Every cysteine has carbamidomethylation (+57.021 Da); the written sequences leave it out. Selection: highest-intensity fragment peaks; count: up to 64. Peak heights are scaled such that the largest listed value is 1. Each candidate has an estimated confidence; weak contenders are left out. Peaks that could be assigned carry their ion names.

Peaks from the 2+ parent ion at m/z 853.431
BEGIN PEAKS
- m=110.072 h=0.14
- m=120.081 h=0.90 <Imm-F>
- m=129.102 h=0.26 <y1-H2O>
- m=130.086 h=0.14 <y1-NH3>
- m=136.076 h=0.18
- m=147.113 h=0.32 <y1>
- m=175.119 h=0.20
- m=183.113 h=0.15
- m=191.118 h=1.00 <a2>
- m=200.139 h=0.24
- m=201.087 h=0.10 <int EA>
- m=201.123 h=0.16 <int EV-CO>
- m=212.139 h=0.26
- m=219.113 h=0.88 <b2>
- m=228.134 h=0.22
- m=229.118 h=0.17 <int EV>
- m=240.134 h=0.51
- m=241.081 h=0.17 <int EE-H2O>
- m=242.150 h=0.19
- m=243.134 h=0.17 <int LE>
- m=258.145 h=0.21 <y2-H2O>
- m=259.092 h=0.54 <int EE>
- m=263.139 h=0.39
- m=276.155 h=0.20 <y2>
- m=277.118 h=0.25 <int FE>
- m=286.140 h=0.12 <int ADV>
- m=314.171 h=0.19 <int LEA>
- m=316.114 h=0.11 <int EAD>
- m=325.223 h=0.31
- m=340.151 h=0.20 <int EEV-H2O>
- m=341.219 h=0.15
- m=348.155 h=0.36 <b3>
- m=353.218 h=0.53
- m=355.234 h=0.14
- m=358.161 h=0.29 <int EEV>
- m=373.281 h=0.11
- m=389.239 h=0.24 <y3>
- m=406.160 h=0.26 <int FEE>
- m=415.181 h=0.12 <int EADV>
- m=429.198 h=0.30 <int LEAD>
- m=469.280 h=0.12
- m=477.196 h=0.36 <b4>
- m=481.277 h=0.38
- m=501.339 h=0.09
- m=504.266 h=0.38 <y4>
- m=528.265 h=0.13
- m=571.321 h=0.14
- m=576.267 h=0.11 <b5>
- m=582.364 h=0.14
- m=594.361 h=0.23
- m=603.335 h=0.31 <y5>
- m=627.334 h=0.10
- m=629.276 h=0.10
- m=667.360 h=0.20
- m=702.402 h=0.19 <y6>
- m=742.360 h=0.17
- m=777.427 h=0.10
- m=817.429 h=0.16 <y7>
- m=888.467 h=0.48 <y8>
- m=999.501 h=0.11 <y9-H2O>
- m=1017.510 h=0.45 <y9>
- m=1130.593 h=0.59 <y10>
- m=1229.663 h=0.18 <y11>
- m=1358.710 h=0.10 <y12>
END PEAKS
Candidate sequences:
1. AFEEVLEADVVDIEK | 99%
Molecular formula: C76H120N16O28
Monoisotopic mass: 1704.8458 Da
Matched intensity: 66%
Bonds covered: 13 of 14
Measured neutral mass: 1704.847 Da
Order taken from the database: A1-F2

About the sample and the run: Species listed for the study: Spodoptera frugiperda and Trichoplusia ni. Sample conditions: strain: Sf21; material: cells; extract: tryptic peptides, high pH reversed-phase prefractionated; method: MaxQuant Andromeda peak list, HCD FTMS. Proteins were subjected to digestion with trypsin. Note that fragments of known charge are reported as if singly charged.